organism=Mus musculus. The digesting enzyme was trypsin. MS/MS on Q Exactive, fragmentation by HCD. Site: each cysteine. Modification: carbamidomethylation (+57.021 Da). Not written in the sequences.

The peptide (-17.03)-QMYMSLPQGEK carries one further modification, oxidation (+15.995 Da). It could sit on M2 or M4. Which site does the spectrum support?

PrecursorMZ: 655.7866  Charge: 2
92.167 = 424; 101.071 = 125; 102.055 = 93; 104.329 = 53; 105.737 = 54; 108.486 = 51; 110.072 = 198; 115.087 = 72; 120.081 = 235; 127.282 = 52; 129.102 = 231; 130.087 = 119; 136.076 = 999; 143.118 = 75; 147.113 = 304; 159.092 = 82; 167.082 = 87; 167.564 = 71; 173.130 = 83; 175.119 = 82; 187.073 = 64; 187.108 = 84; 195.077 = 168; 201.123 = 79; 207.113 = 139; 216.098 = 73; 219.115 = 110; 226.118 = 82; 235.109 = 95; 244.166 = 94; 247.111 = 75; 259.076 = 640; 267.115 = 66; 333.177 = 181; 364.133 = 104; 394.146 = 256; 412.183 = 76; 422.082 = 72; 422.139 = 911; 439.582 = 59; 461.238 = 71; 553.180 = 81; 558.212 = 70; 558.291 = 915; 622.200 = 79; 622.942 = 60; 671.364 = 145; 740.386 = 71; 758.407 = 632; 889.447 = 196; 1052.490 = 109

Evidence: b2 at 259.076, b3 at 422.139 and y8 at 889.447. Fits M2. Does not fit M4. The modified residue is M2: (-17.03)-QM(+15.99)YMSLPQGEK.

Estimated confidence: fairly high, 90%
Peaks accounted for:
  101.071 imm(Q)
  102.055 imm(E)
  129.102 y1-H2O
  130.087 y1-NH3
  136.076 imm(Y)
  147.113 y1
  173.130 internal SL-CO
  187.073 internal GE
  195.077 b2-CH4SO
  201.123 internal SL
  226.118 internal PQ
  259.076 b2
  333.177 y3
  394.146 a3
  412.183 internal PQGE
  422.139 b3
  461.238 y4
  553.180 b4
  558.291 y5
  622.200 b5-H2O
  758.407 y7
  889.447 y8